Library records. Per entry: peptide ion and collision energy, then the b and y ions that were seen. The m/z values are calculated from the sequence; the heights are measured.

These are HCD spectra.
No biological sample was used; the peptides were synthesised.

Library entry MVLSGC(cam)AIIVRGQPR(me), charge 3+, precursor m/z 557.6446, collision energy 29
- 720.91[100] = y13 2+
- 664.37[61] = y12 2+
- 620.85[22] = y11 2+
- 231.12[20] = b2
- 770.44[13] = y14 2+
- 592.34[3] = y10 2+
- 344.20[2] = b3
- 512.32[2] = y9 2+

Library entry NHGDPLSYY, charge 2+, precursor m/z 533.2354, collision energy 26
- 721.33[100] = b7
- 182.08[89] = y1
- 345.14[80] = y2
- 884.39[79] = b8
- 634.29[46] = b6
- 424.16[30] = b4
- 361.17[11] = b7 2+
- 252.11[10] = b2
- 432.18[10] = y3
- 521.21[9] = b5
- 442.70[4] = b8 2+
- 642.31[4] = y5
- 317.65[2] = b6 2+
- 309.13[1] = b3

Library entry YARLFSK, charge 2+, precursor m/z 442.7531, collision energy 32
- 651.36[100] = b5
- 738.39[73] = b6
- 721.44[63] = y6
- 147.11[62] = y1
- 234.14[56] = y2
- 391.21[50] = b3
- 504.29[42] = b4
- 650.40[27] = y5
- 235.11[10] = b2
- 381.21[10] = y3
- 361.22[7] = y6 2+
- 494.30[4] = y4
- 326.18[3] = b5 2+
- 369.70[2] = b6 2+
- 252.65[1] = b4 2+
- 325.70[1] = y5 2+

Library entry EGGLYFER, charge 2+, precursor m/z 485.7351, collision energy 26
- 614.29[100] = y4
- 451.23[84] = y3
- 304.16[21] = y2
- 784.40[11] = y6
- 307.65[9] = y4 2+
- 175.12[8] = y1
- 244.09[6] = b3
- 841.42[6] = y7
- 727.38[5] = y5
- 364.19[4] = y5 2+
- 187.07[2] = b2
- 357.18[2] = b4

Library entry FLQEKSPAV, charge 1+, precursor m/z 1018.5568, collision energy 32
- 733.39[100] = b6
- 389.22[47] = b3
- 518.26[35] = b4
- 286.18[17] = y3
- 646.36[17] = b5
- 261.16[16] = b2
- 501.30[16] = y5
- 373.21[7] = y4
- 630.35[5] = y6
- 901.48[4] = b8
- 758.40[3] = y7
- 830.44[3] = b7

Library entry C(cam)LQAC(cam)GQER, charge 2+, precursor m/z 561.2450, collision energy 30
- 848.37[100] = y7
- 720.31[75] = y6
- 649.27[41] = y5
- 274.12[29] = b2
- 402.18[22] = b3
- 489.24[22] = y4
- 175.12[7] = y1
- 473.22[6] = b4
- 961.45[6] = y8
- 304.16[5] = y2
- 325.14[4] = y5 2+
- 424.69[3] = y7 2+
- 481.23[3] = y8 2+
- 432.22[1] = y3
- 633.25[1] = b5

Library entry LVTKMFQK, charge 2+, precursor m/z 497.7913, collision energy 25
- 782.42[100] = y6
- 391.72[36] = y6 2+
- 213.16[31] = b2
- 441.25[22] = y7 2+
- 553.28[13] = y4
- 681.38[12] = y5
- 147.11[11] = y1
- 881.49[10] = y7
- 848.47[9] = b7
- 314.21[5] = b3
- 422.24[5] = y3
- 275.17[3] = y2
- 573.34[3] = b5
- 720.41[3] = b6

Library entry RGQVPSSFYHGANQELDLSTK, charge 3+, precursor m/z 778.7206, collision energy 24
- 943.94[100] = b17 2+
- 580.29[90] = b10 2+
- 656.83[63] = y12 2+
- 1022.51[63] = b9
- 1175.59[63] = y11
- 448.28[60] = y4
- 608.80[43] = b11 2+
- 644.32[33] = b12 2+
- 335.19[30] = y3
- 1000.48[30] = b18 2+
- 147.11[27] = y1
- 829.89[27] = b15 2+
- 859.44[27] = b8
- 248.16[23] = y2
- 701.34[23] = b13 2+
- 765.37[23] = b14 2+
- 886.43[20] = b16 2+
- 1047.53[20] = y9
- 1044.00[17] = b19 2+
- 441.26[13] = b4
- 676.39[13] = y6
- 738.36[13] = y13 2+
- 805.43[13] = y7
- 1118.57[13] = y10
- 563.30[10] = y5
- 933.49[10] = y8
- 1312.65[10] = y12
- 712.37[7] = b7
- 947.45[7] = y17 2+
- 1094.52[7] = b20 2+
- 1159.56[7] = b10
- 511.76[3] = b9 2+
- 625.34[3] = b6

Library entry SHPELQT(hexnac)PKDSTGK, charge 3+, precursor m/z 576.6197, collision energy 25
- 225.10[100] = b2
- 752.38[69] = y12 2+
- 226.10[7] = b4 2+
- 732.39[5] = y7
- 392.21[3] = y4
- 507.24[2] = y5
- 564.28[2] = b5
- 692.34[2] = b6
- 204.13[1] = y2

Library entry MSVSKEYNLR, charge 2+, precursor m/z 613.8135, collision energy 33
- 909.48[100] = y7
- 694.35[63] = y5
- 548.29[40] = y9 2+
- 822.45[36] = y6
- 565.31[31] = y4
- 455.24[27] = y7 2+
- 219.08[26] = b2
- 1008.55[25] = y8
- 504.78[22] = y8 2+
- 1095.58[21] = y9
- 411.73[14] = y6 2+
- 175.12[10] = y1
- 402.25[7] = y3
- 318.15[5] = b3
- 405.18[5] = b4
- 662.32[5] = b6
- 288.20[4] = y2

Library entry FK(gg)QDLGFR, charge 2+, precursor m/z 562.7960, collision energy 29
- 735.38[100] = y6
- 607.32[27] = y5
- 492.29[26] = y4
- 489.26[24] = y7 2+
- 379.21[16] = y3
- 390.21[14] = b2
- 977.52[11] = y7
- 175.12[9] = y1
- 518.27[7] = b3
- 633.30[5] = b4
- 322.19[3] = y2
- 746.38[3] = b5
- 803.40[1] = b6

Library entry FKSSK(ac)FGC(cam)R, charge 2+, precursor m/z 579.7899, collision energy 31
- 883.41[100] = y7
- 506.26[23] = y8 2+
- 276.17[16] = b2
- 796.38[16] = y6
- 539.24[9] = y4
- 709.35[6] = y5
- 392.17[5] = y3
- 175.12[4] = y1
- 363.20[4] = b3
- 1011.50[2] = y8